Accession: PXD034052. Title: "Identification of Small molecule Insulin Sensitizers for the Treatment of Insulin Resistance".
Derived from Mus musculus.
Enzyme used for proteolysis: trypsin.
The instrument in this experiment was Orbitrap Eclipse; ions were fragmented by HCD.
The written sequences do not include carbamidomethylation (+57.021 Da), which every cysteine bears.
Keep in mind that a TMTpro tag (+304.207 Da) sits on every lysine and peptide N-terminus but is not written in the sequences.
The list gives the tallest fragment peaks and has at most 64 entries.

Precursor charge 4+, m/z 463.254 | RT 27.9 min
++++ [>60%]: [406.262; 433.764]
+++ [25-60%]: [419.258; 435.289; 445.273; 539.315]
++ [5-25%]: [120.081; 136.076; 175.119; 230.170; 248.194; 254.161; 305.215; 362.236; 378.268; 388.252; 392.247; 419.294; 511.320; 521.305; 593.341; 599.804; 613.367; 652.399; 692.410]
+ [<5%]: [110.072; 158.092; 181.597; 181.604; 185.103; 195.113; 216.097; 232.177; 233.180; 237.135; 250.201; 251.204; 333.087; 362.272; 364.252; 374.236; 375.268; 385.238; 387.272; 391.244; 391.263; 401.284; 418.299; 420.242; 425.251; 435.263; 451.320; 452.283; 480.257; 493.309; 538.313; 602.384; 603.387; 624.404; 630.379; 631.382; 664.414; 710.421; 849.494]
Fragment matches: 175.119 (y1); 387.272 (y3); 613.367 (y5); 385.238 (y6(2+)); 433.764 (y7(2+)); 599.804 (y10(2+)); 392.247 (b1); 539.315 (b2); 652.399 (b3); 158.092 (y1-NH3); 849.494 (y7-NH3); 425.251 (y7-NH3(2+)); 521.305 (b2-H2O); 364.252 (a1); 511.320 (a2); 624.404 (a3); 254.161 (internal-PR); 333.087 (internal-CGD); 480.257 (internal-PRPE); 593.341 (internal-PRPEL); 692.410 (internal-PRPELV); 120.081 (imm. F); 305.215 (tag ion)
Putative IDs:
  SFLCGDPRPELVR (99%)
Mods: only the fixed ones
Theoretical neutral mass: 1848.9841 Da
Intensity explained: 47%
Bond coverage: 8 of 12
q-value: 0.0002
Species: Mus musculus
Precursor neutral mass: 1848.987 Da
Residues the ladder does not order: C4-D6, P9-E10, L11-V12